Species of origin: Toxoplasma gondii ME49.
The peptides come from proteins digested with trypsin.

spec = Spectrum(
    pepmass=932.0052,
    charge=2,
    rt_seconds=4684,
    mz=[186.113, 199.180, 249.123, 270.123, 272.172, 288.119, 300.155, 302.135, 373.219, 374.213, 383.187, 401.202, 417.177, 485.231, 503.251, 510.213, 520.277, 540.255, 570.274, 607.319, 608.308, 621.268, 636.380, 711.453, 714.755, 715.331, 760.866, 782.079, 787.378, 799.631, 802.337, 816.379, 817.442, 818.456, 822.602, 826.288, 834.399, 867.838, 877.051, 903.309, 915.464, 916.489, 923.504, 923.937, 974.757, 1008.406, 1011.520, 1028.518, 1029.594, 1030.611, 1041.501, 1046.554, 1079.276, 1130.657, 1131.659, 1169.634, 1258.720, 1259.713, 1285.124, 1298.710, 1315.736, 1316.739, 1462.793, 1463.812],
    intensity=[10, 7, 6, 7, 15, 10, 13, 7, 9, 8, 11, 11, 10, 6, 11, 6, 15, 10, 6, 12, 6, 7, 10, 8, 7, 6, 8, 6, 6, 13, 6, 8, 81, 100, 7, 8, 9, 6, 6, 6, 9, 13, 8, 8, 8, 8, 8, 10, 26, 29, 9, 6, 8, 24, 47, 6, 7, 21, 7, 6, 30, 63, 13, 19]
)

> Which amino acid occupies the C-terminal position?
It is arginine (R).

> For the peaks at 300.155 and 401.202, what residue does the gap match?
A residue mass of 101.048, that of threonine (T), matches the observed gap of 101.047.

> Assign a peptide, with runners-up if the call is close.
* LGETFGQTVLPLSFTPR	0.99

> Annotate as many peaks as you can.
{"272.172": "y2", "288.119": "int. GET", "300.155": "b3", "373.219": "y3", "383.187": "b4-H2O", "401.202": "b4", "607.319": "y5", "816.379": "b8-H2O", "834.399": "b8", "915.464": "b9-H2O", "1046.554": "b10", "1130.657": "y10", "1258.720": "y11", "1298.710": "y12-NH3", "1315.736": "y12", "1462.793": "y13"}

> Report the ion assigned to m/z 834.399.
The peak at m/z 834.399 is the ion b8, which here means the first 8 residues (LGETFGQT), charge 1+.

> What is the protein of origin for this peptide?
Splicing factor 3b, subunit 3, putative (TGME49_230960, A0A125YIG4), residues 770 to 786.

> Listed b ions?
b3, b4, b8 and b10.